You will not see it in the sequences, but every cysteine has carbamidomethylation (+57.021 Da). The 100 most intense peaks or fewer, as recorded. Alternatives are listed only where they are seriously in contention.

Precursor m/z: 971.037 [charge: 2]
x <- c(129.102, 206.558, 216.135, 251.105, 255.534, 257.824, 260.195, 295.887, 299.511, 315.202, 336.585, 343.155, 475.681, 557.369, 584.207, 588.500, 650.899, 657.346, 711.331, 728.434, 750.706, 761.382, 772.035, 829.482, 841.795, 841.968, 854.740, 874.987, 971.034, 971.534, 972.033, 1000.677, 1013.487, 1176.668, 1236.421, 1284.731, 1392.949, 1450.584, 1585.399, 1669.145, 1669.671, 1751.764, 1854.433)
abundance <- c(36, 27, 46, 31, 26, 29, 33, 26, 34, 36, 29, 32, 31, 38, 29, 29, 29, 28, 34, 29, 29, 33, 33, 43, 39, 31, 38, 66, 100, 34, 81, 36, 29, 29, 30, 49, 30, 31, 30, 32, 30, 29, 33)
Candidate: SKVDQVQDIVTGNPTVIK - probable
Modified residues: none | Molecular formula: C84H145N23O29 | Calculated monoisotopic mass: 1940.0579 Da | Backbone bonds with an ion: 7 of 17 | Source protein: Ras GTPase-activating-like protein IQGAP2 (Iqgap2, Q3UQ44) | Species: Mus musculus
Assigned peaks:
- y2, 260.195
- y5, 557.369
- y7, 728.434
- y8, 829.482
- y12, 1284.731
- b2, 216.135
- b3, 315.202
- b6, 657.346
- y1-H2O, 129.102
- prec 2+, 971.034
- prec 2+ M+1, 971.534

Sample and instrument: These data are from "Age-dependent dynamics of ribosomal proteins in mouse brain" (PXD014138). The biological source of the sample is Mus musculus. Experimental condition: strain: CD-1 IGS. Proteins were proteolysed with trypsin. The instrument in this experiment was Orbitrap Fusion.